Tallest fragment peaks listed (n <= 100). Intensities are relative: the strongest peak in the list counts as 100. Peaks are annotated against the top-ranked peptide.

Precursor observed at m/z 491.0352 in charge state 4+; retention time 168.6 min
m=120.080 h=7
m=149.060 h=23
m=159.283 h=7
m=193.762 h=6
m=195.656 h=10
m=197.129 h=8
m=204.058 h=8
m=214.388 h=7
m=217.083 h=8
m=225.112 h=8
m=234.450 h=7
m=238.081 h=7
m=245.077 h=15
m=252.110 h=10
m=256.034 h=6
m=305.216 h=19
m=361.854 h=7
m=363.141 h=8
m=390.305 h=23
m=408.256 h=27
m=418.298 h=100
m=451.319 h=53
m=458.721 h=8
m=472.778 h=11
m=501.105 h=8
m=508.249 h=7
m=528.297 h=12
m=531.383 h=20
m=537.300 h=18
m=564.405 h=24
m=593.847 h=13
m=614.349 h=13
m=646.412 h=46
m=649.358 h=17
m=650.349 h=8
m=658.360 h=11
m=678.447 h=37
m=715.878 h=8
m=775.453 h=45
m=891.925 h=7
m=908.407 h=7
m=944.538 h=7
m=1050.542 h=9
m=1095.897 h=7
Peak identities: 451.319 (y1 +K[TMTpro]); 564.405 (y2 +I); 678.447 (y3 +N); 408.256 (y4^2 +H); 472.778 (y5^2 +E); 537.300 (y6^2 +E); 593.847 (y7^2 +I); 658.360 (y8^2 +E); 715.878 (y9^2 +D); 418.298 (b1 +[TMTpro]-I); 531.383 (b2 +L); 646.412 (b3 +D); 775.453 (b4 +E); 528.297 (y6-H2O^2); 649.358 (y8-H2O^2); 390.305 (a1); 217.083 (internal-DE-CO); 245.077 (internal-DE); 252.110 (internal-HN); 305.216 (cleaved tag)
Possible peptides:
- [TMTpro]-ILDEIEEHNIK[TMTpro]	99%
PTMs: a TMTpro tag on the N-terminus and a TMTpro tag on K11
Molecular formula: C75[13C]14H147N17[15N]4O27
Theoretical neutral mass: 1960.1126 Da
Error: -0.5 ppm
Explained intensity: 72%
Bonds covered: 10 of 10
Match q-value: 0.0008
Species: Homo sapiens
Stretches of unproven order: none

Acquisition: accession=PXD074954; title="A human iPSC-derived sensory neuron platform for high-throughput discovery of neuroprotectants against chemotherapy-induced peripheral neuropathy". Species: Homo sapiens. Experimental condition: run type: fraction series; extract: Fe-NTA phosphopeptide enrichment; fraction: 1. enzyme=trypsin. Spectra were acquired by HCD fragmentation; the instrument was Orbitrap Ascend.